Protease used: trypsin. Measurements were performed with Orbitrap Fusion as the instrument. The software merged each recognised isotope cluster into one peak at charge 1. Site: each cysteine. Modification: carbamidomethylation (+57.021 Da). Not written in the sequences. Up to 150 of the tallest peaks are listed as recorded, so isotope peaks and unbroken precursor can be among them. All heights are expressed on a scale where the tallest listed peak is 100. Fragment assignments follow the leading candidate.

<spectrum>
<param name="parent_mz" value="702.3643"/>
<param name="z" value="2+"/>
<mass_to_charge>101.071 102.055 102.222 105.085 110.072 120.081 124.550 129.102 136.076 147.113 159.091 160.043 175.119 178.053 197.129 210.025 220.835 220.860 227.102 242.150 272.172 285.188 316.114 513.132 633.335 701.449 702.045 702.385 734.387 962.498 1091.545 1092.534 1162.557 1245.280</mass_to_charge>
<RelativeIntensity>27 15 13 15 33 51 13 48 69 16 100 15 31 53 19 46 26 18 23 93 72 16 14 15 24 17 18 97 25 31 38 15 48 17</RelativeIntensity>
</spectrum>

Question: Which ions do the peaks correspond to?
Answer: y1 at 175.12, y2 at 272.17, y5 at 633.34, y6 at 734.39, y8 at 962.50, y9 at 1091.55, b3 at 242.15, a2 at 101.07, internal AED at 316.11, imm. E at 102.06

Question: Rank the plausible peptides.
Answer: AGLAEDLTM(ox)TLPR 99%